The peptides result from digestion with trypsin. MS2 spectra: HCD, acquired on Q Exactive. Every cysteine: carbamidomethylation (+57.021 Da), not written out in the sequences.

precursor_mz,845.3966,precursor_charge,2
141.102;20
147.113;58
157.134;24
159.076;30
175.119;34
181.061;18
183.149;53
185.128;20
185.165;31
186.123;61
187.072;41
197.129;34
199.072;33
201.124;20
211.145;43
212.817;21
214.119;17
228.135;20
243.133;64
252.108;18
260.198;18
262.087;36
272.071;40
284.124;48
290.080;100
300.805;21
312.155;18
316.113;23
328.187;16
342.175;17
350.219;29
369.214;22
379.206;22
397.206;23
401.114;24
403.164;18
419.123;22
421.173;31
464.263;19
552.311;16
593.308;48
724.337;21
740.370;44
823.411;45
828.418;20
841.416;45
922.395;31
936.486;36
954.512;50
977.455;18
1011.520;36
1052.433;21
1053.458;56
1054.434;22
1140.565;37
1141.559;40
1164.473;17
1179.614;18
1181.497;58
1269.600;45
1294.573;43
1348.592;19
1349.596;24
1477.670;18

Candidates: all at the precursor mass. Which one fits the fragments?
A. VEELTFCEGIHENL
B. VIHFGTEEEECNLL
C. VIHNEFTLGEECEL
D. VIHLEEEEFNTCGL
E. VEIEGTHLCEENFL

C fits best.

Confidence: firm
Peaks accounted for: 185.165 -> a2, 243.133 -> y2-H2O, 316.113 -> internal-GEE, 350.219 -> b3, 401.114 -> internal-EEC-H2O, 403.164 -> y3-H2O, 419.123 -> internal-EEC, 421.173 -> y3, 464.263 -> b4, 593.308 -> b5, 740.370 -> b6, 823.411 -> b7-H2O, 841.416 -> b7, 936.486 -> b8-H2O, 954.512 -> b8, 1011.520 -> b9, 1140.565 -> b10, 1141.559 -> b10+i, 1269.600 -> b11